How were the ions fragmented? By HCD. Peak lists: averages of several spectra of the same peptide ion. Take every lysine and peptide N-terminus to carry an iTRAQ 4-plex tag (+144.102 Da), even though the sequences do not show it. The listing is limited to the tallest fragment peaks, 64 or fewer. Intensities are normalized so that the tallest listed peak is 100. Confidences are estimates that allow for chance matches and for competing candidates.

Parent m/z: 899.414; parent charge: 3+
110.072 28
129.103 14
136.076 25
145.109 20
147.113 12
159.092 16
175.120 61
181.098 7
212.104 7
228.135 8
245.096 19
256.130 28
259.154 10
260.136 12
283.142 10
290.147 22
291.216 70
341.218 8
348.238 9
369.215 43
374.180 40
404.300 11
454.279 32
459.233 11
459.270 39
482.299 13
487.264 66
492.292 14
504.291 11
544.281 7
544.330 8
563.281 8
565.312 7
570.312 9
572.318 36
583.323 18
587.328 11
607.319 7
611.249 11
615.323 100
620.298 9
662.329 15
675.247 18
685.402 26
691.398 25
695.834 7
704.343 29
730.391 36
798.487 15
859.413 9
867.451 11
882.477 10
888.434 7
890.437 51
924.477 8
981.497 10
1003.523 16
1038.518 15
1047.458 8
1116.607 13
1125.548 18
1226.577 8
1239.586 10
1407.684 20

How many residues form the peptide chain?
The peptide has 21 residues.

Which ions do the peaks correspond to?
291.216 is y1; 454.279 is y2; 583.323 is y3; 730.391 is y4; 867.451 is y5; 924.477 is y6; 981.497 is y7; 1038.518 is y8; 1125.548 is y9; 563.281 is y9(2+); 1239.586 is y10; 620.298 is y10(2+); 1407.684 is y12; 704.343 is y12(2+); 260.136 is b1; 374.180 is b2; 487.264 is b3; 615.323 is b4; 859.413 is b6; 565.312 is y3-H2O; 695.834 is y12-NH3(2+); 459.270 is a3; 587.328 is a4; 228.135 is int NI; 245.096 is int PM[Oxidation]; 283.142 is int PAN; 675.247 is int PM[Oxidation]WED; 110.072 is imm. H; 136.076 is imm. Y; 159.092 is imm. W; 145.109 is tag ion

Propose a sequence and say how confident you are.
DNIQPM[Oxidation]WEDPANSGGGHFEYK
Reliability: 0.95
Could also be: nothing close

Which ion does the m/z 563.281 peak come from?
The peak at m/z 563.281 is y9(2+): the last 9 residues (SGGGHFEYK), charge 2+.

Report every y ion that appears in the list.
y1, y2, y3, y4, y5, y6, y7, y8, y9, y10 and y12.

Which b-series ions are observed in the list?
b1, b2, b3, b4 and b6.